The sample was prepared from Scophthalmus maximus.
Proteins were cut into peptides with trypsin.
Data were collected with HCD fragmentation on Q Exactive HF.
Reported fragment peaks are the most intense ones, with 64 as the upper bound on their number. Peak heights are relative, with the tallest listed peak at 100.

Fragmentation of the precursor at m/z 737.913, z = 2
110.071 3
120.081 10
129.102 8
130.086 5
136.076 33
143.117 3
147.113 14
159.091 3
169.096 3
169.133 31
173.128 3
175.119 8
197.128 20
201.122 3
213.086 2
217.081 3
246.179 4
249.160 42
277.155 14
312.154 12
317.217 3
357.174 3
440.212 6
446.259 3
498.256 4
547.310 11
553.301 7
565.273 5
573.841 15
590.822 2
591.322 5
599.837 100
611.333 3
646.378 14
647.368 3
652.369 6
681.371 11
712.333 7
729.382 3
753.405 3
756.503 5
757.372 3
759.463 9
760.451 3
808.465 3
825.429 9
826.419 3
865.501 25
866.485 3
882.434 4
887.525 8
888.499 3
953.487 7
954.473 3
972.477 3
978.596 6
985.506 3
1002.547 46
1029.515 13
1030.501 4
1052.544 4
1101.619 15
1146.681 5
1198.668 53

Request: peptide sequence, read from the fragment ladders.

With a charge of 2+, the precursor at m/z 737.913 amounts to 1473.811 Da as a neutral molecule.

y ladder, starting at 19.018 for water plus a proton, read from the C-terminus:
y1 147.113: +128.095 = K
y2 246.179: +99.066 = V
y3 317.217: +71.038 = A
y4 446.259: +129.042 = E
y5 547.310: +101.051 = T
y6 646.378: +99.068 = V
y7 759.463: +113.085 = L/I
y8 887.525: +128.062 = Q
y9 1002.547: +115.022 = D
y10 1101.619: +99.072 = V
y11 1198.668: +97.049 = P
Difference between MH+ and the last y ion: 276.15 = a gap, perhaps L/I + Y

Together the steps give [276.15 Da]PVDQLVTEAVK, with each open stretch written as its mass. Each L may be isoleucine.

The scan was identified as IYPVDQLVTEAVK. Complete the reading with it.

The gap of 276.15 is IY, calculated 276.147.
Its calculated mass is 1473.808 Da, and the precursor gives 1473.811.

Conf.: 99%
What each peak is: 129.102 = y1-H2O+, 130.086 = y1-NH3+, 136.076 = immonium Y, 147.113 = y1+, 169.133 = int(PV-CO), 173.128 = int(VT-CO), 197.128 = int(PV), 201.122 = int(VT), 246.179 = y2+, 249.160 = a2+, 277.155 = b2+, 312.154 = int(PVD), 317.217 = y3+, 440.212 = int(PVDQ), 446.259 = y4+, 547.310 = y5+, 553.301 = int(PVDQL), 591.322 = y11-NH3++, 599.837 = y11++, 646.378 = y6+, 652.369 = int(PVDQLV), 681.371 = y12++, 759.463 = y7+, 887.525 = y8+, 1002.547 = y9+, 1101.619 = y10+, 1198.668 = y11+